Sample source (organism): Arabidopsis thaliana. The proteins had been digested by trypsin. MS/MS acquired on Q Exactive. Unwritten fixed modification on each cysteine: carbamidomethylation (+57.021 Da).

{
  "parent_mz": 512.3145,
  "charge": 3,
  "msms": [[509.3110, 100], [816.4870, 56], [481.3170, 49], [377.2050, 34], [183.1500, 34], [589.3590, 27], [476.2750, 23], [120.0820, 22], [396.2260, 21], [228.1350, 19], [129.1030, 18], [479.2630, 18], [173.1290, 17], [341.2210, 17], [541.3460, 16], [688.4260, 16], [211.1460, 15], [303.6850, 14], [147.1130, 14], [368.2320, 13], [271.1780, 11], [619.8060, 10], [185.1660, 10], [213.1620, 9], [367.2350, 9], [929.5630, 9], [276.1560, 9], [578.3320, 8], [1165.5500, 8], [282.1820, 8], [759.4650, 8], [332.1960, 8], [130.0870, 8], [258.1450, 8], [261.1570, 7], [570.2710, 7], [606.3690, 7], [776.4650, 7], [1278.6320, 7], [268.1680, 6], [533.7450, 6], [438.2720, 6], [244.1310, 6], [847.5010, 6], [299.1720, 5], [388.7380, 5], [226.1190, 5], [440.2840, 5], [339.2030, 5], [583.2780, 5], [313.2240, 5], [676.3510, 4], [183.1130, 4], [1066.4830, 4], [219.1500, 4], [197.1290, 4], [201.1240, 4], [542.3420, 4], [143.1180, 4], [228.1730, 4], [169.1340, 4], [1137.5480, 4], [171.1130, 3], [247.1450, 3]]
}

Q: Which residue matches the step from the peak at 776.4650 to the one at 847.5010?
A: Between the peaks lies a gap of 71.0360, matching alanine (A), for which the residue mass is 71.0371.

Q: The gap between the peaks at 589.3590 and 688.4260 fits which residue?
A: The spacing comes out at 99.0670. That corresponds to valine (V), residue mass 99.0684.

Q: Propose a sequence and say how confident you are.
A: PLAGGLPIGAVLVTEK (secure)

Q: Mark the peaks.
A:
- 147.1130: y1
- 276.1560: y2
- 377.2050: y3
- 476.2750: y4
- 589.3590: y5
- 688.4260: y6
- 759.4650: y7
- 816.4870: y8
- 929.5630: y9
- 211.1460: b2
- 282.1820: b3
- 339.2030: b4
- 396.2260: b5
- 509.3110: b6
- 606.3690: b7
- 776.4650: b9
- 847.5010: b10
- 129.1030: y1-H2O
- 130.0870: y1-NH3
- 258.1450: y2-H2O
- 183.1500: a2
- 368.2320: a5
- 481.3170: a6
- 143.1180: int(GL-CO)
- 171.1130: int(GL)
- 173.1290: int(VT-CO)
- 183.1130: int(VT-H2O)
- 185.1660: int(VL-CO)
- 201.1240: int(VT)
- 213.1620: int(VL)
- 228.1350: int(GGL)
- 268.1680: int(GLP)
- 299.1720: int(LAGG)
- 341.2210: int(IGAV)
- 438.2720: int(PIGAV)

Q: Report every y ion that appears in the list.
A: y1, y2, y3, y4, y5, y6, y7, y8 and y9.